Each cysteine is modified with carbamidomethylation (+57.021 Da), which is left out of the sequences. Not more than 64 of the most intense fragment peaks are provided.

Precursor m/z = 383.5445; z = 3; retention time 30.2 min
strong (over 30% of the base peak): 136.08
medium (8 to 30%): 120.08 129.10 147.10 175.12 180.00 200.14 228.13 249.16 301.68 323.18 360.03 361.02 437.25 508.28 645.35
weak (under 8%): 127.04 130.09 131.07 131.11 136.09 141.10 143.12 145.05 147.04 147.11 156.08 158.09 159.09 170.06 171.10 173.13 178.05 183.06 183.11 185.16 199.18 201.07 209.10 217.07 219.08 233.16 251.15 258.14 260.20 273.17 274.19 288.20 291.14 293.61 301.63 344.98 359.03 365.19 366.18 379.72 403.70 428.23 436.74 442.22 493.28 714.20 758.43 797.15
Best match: YLNLHAYVR - 0.99
Precursor error: -1.9 ppm; Explained intensity: 51%; Bond coverage: 8 of 8; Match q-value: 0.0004; Precursor neutral mass: 1147.612 Da; Termini: one end was not made by the enzyme; Order not shown by the fragments: none
Annotation:
136.08  immonium Y
323.18  y5²⁺
508.28  y4
175.12  y1
249.16  a2
645.35  y5
200.14  int(LN-CO)
228.13  int(LN)
437.25  y3
436.74  y7²⁺
493.28  y8²⁺
379.72  y6²⁺
428.23  y7-NH3²⁺
758.43  y6
251.15  int(LH)
365.19  int(NLH)
158.09  y1-NH3
209.10  int(HA)
274.19  y2

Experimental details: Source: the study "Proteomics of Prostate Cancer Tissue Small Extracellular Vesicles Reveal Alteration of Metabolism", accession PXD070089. The analysed material came from Mus musculus. Sample details: material: prostate tissue small extracellular vesicles; extract: ultracentrifugation with iodixanol density cushion. Proteins were digested with trypsin. Spectra were acquired by HCD fragmentation; the instrument was Q Exactive HF.